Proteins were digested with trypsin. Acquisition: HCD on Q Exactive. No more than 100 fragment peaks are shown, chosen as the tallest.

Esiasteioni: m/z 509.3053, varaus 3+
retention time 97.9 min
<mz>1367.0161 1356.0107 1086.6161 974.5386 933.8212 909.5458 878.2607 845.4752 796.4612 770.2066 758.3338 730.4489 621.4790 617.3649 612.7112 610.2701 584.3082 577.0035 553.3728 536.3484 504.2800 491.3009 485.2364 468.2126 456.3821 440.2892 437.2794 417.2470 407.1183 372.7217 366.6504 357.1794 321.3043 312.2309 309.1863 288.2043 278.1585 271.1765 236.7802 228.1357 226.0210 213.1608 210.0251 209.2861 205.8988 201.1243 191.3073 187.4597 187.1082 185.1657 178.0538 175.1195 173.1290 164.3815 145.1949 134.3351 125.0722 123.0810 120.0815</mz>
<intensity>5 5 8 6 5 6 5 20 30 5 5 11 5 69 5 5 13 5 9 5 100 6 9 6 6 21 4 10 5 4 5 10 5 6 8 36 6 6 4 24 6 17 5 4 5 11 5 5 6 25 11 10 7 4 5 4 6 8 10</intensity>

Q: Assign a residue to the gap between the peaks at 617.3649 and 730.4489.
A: The spacing comes out at 113.0840. That corresponds to leucine or isoleucine (L/I), residue mass 113.0841.

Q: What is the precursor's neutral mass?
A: Neutral mass: 1524.894 Da; formula: (m/z − 1.00728) × 3.

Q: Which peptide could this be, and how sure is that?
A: LVVQLQDLISELR
Certainty: almost certain, 99%

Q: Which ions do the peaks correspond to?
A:
mz,ion
173.1290,internal IS-CO
175.1195,y1
185.1657,a2
201.1243,internal IS
213.1608,b2
228.1357,internal VQ
271.1765,y2-NH3
288.2043,y2
309.1863,y5++
312.2309,b3
357.1794,internal LQD
417.2470,y3
440.2892,b4
485.2364,internal QLQD
504.2800,y4
536.3484,b5-NH3
553.3728,b5
617.3649,y5
730.4489,y6
796.4612,b7
845.4752,y7
909.5458,b8
1086.6161,y9